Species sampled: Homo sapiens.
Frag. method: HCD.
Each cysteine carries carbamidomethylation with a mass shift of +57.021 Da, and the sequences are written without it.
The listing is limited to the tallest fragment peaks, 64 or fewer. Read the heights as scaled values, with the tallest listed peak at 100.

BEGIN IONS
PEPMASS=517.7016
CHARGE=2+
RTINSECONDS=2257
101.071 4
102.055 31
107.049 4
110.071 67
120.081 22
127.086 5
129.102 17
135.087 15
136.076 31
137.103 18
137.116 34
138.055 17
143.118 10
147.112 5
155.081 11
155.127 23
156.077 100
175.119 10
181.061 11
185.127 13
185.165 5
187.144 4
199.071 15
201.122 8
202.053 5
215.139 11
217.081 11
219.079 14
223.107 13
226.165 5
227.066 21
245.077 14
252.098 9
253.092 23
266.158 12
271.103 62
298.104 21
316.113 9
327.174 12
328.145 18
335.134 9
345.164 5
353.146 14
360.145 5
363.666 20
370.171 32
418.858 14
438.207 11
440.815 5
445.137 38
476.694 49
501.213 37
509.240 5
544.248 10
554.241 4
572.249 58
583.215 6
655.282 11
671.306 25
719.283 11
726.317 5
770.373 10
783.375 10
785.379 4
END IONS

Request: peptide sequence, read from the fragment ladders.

The 2+ precursor at m/z 517.7016 corresponds to a neutral mass of 1033.389 Da.

y series read C-terminus first; origin at water plus a proton (19.018):
y1 156.077: +137.059 = H
y2 271.103: +115.026 = D
y3 370.171: +99.068 = V
y4 501.213: +131.042 = M
y5 572.249: +71.036 = A
y6 719.283: +147.034 = M(+15.99)
Beyond the last y ion, up to the whole peptide (MH+): 315.11 = a gap that may be E + W (this step gives no order)

From a start of one proton (1.007), the b ions read from the N-terminal end:
b2 245.077: +244.070 = a gap that may be D + E, or M(+15.99) + P (this step gives no order)
b3 316.113: +71.036 = A

Combined: <gap 244.070>AM[+15.9949]AMVDH. These steps give only the mass of each gap.

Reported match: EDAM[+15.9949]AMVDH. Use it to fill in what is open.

The gap of 244.070 is ED, calculated 244.070.
Peptide mass: 1033.384 Da (calculated).

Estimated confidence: very high, 99%
Annotated peaks: a1 at 102.055 | H immonium at 110.071 | y1 at 156.077 | a2 at 217.081 | internal-AM[+15.9949] at 219.079 | b2-H2O at 227.066 | b2 at 245.077 | y2-H2O at 253.092 | y2 at 271.103 | b3-H2O at 298.104 | b3 at 316.113 | y6-CH4SO++ at 328.145 | y6++ at 360.145 | y3 at 370.171 | b4-H2O at 445.137 | y4 at 501.213 | y5-H2O at 554.241 | y5 at 572.249 | y6-CH4SO at 655.282 | y6 at 719.283